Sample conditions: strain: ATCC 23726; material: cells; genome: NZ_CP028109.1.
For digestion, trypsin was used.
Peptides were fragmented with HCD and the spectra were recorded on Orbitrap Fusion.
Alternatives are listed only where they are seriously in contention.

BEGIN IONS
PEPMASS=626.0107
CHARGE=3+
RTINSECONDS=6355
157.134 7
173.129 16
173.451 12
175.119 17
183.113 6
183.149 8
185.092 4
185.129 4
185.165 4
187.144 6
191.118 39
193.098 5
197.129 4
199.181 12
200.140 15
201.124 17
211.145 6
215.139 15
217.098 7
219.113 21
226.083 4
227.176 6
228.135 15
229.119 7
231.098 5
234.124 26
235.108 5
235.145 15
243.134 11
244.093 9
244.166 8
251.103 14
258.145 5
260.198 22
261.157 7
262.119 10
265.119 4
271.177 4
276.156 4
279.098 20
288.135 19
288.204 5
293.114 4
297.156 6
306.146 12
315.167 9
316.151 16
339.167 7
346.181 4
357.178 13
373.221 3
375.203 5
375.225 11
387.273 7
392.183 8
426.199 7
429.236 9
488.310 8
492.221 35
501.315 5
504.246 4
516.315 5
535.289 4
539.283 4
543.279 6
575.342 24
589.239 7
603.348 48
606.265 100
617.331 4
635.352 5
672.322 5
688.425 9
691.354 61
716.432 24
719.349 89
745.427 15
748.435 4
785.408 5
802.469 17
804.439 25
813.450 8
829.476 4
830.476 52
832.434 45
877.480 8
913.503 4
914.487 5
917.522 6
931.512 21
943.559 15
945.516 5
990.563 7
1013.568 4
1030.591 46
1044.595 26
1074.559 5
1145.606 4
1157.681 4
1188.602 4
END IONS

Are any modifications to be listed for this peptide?
None.

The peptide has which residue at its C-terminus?
Residue: lysine (K).

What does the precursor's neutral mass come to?
Mass (neutral) 1875.010 Da, computed as (m/z − 1.00728) × 3.

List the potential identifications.
RYGDNIIIENLSLDIK (99%)

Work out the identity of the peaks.
* 260.198 = y_2
* 297.156 = int. NLS-H2O
* 315.167 = int. NLS
* 316.151 = int. SLD
* 339.167 = int. IEN-H2O
* 357.178 = int. IEN
* 375.225 = y_3
* 429.236 = int. LSLD
* 488.310 = y_4
* 492.221 = b_4
* 575.342 = y_5
* 589.239 = b_5-NH3
* 606.265 = b_5
* 688.425 = y_6
* 691.354 = a_6
* 719.349 = b_6
* 802.469 = y_7
* 804.439 = a_7
* 832.434 = b_7
* 913.503 = y_8-H2O
* 914.487 = y_8-NH3
* 917.522 = a_8
* 931.512 = y_8
* 945.516 = b_8
* 1044.595 = y_9
* 1074.559 = b_9
* 1157.681 = y_10
* 1188.602 = b_10